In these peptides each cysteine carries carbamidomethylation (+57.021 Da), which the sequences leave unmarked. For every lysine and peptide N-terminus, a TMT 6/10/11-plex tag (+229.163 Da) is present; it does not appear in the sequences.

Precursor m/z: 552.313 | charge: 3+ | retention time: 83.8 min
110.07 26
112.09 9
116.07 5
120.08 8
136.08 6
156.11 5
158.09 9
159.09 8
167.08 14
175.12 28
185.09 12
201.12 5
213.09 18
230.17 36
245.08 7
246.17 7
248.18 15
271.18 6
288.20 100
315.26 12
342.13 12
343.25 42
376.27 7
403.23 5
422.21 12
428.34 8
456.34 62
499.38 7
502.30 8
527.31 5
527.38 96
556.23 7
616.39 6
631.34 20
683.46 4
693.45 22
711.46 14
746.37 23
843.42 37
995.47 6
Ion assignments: 175.12 y1 | 288.20 y2 | 403.23 y3 | 502.30 y4 | 631.34 y5 | 746.37 y6 | 843.42 y7 | 422.21 y7^2+ | 343.25 b1 | 456.34 b2 | 527.38 b3 | 711.46 b5 | 158.09 y1-NH3 | 271.18 y2-NH3 | 693.45 b5-H2O | 315.26 a1 | 428.34 a2 | 499.38 a3 | 167.08 PS-H2O internal | 185.09 PS internal | 213.09 PD internal | 245.08 DE internal | 342.13 PDE internal | 556.23 PDEVD internal | 112.09 immonium R-NH3 | 230.17 whole tag
Possible peptides:
- LLAPSTPDEVDLR, probability 99%
Modified residues: only the fixed ones; Formula: C70[13C]4H124N17[15N]O24; Explained intensity: 85%; Cleavages seen: 11 of 12; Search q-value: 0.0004; Source protein: Inter-alpha-trypsin inhibitor heavy chain 4 (ITIH4, A0ABI7XZM6); Position in protein: 733-745; Species: Felis catus; Observed mass: 1653.917 Da; Cleavage: one end was not made by the enzyme; Order taken from the database: P4-S5

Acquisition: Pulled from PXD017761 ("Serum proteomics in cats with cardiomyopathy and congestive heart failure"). Taxon: Felis catus. Enzyme used for proteolysis: trypsin. Run on Q Exactive.